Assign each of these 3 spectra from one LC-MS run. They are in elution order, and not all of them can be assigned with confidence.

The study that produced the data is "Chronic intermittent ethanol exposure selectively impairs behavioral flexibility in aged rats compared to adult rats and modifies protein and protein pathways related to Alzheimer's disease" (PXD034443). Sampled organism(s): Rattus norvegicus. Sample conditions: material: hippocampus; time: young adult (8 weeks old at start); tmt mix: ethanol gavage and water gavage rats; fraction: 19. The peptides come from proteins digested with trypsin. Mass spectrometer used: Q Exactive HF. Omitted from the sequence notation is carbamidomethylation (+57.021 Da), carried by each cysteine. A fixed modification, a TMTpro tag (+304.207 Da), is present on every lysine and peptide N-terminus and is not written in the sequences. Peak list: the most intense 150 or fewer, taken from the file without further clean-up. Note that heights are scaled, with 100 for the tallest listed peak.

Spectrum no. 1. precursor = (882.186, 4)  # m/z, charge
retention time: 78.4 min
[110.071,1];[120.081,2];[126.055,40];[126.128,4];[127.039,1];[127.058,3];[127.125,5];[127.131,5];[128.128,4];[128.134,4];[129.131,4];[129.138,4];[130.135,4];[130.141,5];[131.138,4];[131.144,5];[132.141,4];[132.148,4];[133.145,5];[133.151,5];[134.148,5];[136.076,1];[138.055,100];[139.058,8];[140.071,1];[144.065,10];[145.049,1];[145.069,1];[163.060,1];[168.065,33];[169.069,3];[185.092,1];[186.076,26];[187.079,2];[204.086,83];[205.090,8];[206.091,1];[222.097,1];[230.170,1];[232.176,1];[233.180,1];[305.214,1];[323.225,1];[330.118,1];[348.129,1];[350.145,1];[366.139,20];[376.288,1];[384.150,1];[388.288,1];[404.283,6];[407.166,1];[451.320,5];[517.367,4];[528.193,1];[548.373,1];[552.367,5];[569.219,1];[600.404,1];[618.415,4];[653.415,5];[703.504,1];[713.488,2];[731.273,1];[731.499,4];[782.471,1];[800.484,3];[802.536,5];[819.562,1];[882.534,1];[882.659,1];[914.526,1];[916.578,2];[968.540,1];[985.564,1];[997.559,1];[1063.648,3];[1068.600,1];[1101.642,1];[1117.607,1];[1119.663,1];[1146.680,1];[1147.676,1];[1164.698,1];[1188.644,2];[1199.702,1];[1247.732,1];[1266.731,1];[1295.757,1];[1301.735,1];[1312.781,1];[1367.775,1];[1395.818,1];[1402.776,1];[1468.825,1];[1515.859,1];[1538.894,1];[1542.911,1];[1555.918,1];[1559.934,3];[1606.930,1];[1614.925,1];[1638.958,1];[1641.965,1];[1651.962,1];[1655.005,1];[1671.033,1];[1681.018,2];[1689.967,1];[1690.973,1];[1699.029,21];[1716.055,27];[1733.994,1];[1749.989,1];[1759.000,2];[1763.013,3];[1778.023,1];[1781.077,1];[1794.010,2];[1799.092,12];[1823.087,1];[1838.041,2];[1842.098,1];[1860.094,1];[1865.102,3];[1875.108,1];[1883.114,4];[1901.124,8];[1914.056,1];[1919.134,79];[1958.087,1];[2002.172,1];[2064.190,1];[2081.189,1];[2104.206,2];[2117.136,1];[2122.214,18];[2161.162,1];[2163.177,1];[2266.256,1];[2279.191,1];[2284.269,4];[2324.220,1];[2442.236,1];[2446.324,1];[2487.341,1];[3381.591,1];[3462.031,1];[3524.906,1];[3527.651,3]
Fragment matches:
  451.320 y1 +K
  552.367 y2 +T
  653.415 y3 +T
  800.484 y4 +F
  914.526 y5 +N
  404.283 b1 +V
  517.367 b2 +L
  618.415 b3 +T
  731.499 b4 +L
  802.536 b5 +A
  916.578 b6 +N
  1063.648 b7 +F
  782.471 y4-18
  713.488 b4-18
  703.504 a4
  138.055 HexNAc fragment oxonium
  144.065 HexNAc fragment oxonium
  168.065 HexNAc-2H2O oxonium
  186.076 HexNAc-H2O oxonium
  204.086 HexNAc oxonium
  366.139 HexHexNAc oxonium
  1716.055 Y0
  1919.134 Y1
  2122.214 Y2
  2284.269 Y3
  2446.324 Y4
  120.081 imm. F
  305.214 cleaved tag
  126.128 reporter ion
  127.125 reporter ion
  127.131 reporter ion
  128.128 reporter ion
  128.134 reporter ion
  129.131 reporter ion
  129.138 reporter ion
  130.135 reporter ion
  130.141 reporter ion
  131.138 reporter ion
  131.144 reporter ion
  132.141 reporter ion
  132.148 reporter ion
  133.145 reporter ion
  133.151 reporter ion
  134.148 reporter ion
  139.058 HexNAc fragment oxonium+i
  145.069 HexNAc fragment oxonium+i
  169.069 HexNAc-2H2O oxonium+i
  187.079 HexNAc-H2O oxonium+i
  205.090 HexNAc oxonium+i
  206.091 HexNAc oxonium+2i
Putative IDs: {"VLTLANFTTK plus an N-glycan near 1810 Da; its composition is open": "very likely"}
Observed mass: 3524.715 Da

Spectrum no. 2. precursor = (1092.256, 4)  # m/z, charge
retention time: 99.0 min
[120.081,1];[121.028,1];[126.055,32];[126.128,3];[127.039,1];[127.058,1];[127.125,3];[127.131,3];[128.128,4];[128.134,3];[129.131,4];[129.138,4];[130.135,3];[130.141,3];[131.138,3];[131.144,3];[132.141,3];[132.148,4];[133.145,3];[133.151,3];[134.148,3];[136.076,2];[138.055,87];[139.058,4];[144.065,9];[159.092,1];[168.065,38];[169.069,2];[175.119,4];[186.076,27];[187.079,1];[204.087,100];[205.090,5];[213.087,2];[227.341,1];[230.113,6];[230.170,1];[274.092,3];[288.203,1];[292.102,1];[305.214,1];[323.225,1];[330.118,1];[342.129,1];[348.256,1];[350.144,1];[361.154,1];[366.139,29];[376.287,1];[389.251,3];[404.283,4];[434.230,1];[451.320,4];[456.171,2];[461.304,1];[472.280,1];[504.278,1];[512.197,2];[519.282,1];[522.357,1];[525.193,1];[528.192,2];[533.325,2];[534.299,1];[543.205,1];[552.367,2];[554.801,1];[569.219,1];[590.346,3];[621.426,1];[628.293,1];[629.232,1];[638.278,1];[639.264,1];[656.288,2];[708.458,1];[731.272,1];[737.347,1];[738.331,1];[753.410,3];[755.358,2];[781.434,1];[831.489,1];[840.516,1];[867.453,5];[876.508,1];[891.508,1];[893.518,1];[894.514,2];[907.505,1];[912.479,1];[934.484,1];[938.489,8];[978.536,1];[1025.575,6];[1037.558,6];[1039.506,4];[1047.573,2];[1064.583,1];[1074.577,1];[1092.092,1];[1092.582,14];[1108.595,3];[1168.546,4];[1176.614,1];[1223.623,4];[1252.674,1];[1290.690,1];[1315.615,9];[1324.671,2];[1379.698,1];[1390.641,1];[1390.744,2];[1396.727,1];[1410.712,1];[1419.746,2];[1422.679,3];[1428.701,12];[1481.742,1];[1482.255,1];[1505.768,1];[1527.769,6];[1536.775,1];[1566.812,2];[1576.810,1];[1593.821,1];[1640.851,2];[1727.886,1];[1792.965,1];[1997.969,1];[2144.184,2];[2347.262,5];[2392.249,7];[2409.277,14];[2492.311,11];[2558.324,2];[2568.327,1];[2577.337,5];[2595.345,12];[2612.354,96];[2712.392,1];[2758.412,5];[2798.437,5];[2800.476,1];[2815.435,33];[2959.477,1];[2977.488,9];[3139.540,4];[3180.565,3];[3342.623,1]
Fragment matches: nothing assigned
Putative IDs: not identified
Observed mass: 4364.995 Da

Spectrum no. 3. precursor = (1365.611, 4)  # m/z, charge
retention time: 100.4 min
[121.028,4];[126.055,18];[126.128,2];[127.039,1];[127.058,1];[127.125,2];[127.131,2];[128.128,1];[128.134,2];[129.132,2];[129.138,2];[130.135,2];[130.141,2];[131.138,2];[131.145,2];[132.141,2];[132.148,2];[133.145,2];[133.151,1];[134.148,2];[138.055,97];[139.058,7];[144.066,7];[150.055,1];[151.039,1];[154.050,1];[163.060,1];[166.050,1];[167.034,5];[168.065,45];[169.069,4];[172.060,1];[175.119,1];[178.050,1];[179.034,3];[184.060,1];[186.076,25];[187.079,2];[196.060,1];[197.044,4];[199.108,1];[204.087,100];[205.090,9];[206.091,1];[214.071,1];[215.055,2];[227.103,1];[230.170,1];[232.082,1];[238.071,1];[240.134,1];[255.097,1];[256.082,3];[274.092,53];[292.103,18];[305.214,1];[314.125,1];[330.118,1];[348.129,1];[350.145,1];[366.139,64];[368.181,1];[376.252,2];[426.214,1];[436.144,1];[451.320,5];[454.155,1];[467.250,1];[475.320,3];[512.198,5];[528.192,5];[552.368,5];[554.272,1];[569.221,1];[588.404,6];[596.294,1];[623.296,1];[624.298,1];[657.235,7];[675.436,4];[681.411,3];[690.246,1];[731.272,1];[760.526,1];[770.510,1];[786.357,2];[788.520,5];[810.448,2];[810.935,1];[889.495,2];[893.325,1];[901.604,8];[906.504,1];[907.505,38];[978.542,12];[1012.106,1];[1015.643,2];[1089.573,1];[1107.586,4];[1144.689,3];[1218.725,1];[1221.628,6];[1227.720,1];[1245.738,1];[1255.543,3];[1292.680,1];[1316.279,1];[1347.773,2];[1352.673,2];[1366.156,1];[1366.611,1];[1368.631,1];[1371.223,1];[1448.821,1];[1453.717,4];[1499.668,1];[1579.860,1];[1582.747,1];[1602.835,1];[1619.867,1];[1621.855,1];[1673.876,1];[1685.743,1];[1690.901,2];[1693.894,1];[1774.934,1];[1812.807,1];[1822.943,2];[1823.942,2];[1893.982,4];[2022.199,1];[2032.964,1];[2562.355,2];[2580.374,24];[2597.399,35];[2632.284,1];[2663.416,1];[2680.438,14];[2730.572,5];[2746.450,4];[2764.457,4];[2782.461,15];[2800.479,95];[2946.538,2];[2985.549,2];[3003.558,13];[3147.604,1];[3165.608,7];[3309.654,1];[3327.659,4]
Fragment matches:
  451.320 y1 +K
  552.368 y2 +T
  681.411 y3 +E
  810.448 y4 +E
  907.505 y5 +P
  978.542 y6 +A
  1107.586 y7 +E
  1221.628 y8 +N
  1352.673 y9 +M
  1453.717 y10 +T
  376.252 b1 +A
  475.320 b2 +V
  588.404 b3 +I
  675.436 b4 +S
  788.520 b5 +L
  901.604 b6 +L
  1015.643 b7 +N
  1144.689 b8 +E
  1245.738 b9 +T
  1619.867 b12 +MNE
  1690.901 b13 +A
  889.495 y5-18
  770.510 b5-18
  1227.720 b9-18
  760.526 a5
  138.055 HexNAc fragment oxonium
  144.066 HexNAc fragment oxonium
  168.065 HexNAc-2H2O oxonium
  186.076 HexNAc-H2O oxonium
  204.087 HexNAc oxonium
  274.092 NeuAc-H2O oxonium
  292.103 NeuAc oxonium
  366.139 HexHexNAc oxonium
  512.198 HexHexNAcFuc oxonium
  528.192 Hex2HexNAc oxonium
  657.235 HexHexNAcNeuAc oxonium
  2597.399 Y0
  2800.479 Y1
  2946.538 Y1+Fuc
  3003.558 Y2
  3165.608 Y3
  3327.659 Y4
  199.108 internal-PE-28
  227.103 internal-PE
  305.214 cleaved tag
  126.128 reporter ion
  127.125 reporter ion
  127.131 reporter ion
  128.128 reporter ion
  128.134 reporter ion
  129.132 reporter ion
  129.138 reporter ion
  130.135 reporter ion
  130.141 reporter ion
  131.138 reporter ion
  131.145 reporter ion
  132.141 reporter ion
  132.148 reporter ion
  133.145 reporter ion
  133.151 reporter ion
  134.148 reporter ion
  139.058 HexNAc fragment oxonium+i
  169.069 HexNAc-2H2O oxonium+i
  187.079 HexNAc-H2O oxonium+i
  205.090 HexNAc oxonium+i
  206.091 HexNAc oxonium+2i
Putative IDs: {"AVISLLNETMNEAPEETK plus an N-glycan near 2862 Da; its composition is open": "very likely"}
Observed mass: 5458.415 Da